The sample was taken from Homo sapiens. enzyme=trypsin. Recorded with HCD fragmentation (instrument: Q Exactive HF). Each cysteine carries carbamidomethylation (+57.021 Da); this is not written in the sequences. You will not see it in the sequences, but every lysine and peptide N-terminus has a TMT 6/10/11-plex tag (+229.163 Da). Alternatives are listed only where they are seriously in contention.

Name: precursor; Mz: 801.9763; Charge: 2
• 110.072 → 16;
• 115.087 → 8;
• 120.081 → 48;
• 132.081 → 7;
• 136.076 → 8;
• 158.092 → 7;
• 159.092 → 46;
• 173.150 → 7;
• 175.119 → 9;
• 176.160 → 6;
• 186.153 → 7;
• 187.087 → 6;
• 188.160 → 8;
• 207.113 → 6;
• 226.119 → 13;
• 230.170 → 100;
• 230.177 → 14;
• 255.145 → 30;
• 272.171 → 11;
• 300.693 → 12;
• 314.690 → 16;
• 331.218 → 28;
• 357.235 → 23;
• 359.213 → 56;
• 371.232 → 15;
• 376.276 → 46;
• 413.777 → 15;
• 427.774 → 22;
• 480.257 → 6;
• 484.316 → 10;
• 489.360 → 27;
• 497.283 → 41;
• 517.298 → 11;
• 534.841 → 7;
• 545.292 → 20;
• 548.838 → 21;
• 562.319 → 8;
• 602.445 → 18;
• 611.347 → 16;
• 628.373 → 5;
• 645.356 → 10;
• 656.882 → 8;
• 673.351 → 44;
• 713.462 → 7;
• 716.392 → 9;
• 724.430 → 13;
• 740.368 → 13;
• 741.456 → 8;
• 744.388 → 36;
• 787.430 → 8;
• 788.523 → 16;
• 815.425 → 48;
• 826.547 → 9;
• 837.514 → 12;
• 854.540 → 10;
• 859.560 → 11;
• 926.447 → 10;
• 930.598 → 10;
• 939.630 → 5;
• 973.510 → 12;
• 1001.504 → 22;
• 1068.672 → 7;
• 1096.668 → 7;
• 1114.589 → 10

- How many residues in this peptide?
  Its length is 9 residues.

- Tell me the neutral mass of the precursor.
  The m/z less the proton mass (1.00728), all multiplied by 2, is 1601.938 Da.

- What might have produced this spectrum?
  EWQAAWLLK - firm, 99%

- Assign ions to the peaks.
  tag ion at 230.170 | b1 at 359.213 | b5 at 815.425 | y1 at 376.276 | imm(W) at 159.092 | b3 at 673.351 | b4 at 744.388 | a1 at 331.218 | y2 at 489.360 | b6 at 1001.504 | b2 at 545.292 | y3 at 602.445 | y4 at 788.523 | a6 at 973.510 | a2 at 517.298 | y5 at 859.560 | y6 at 930.598 | b7 at 1114.589 | a3 at 645.356 | a4 at 716.392 | a5 at 787.430
Probable second peptide in the scan: RNQLLLEFSFWNEPQPR (3+, m/z 801.77): y1 at 175.119 | y2 at 272.171 | y4 at 497.283 | b3 at 628.373 | y6 at 740.368 | b4 at 741.456 | b5 at 854.540 | y7 at 926.447 | b7 at 1096.668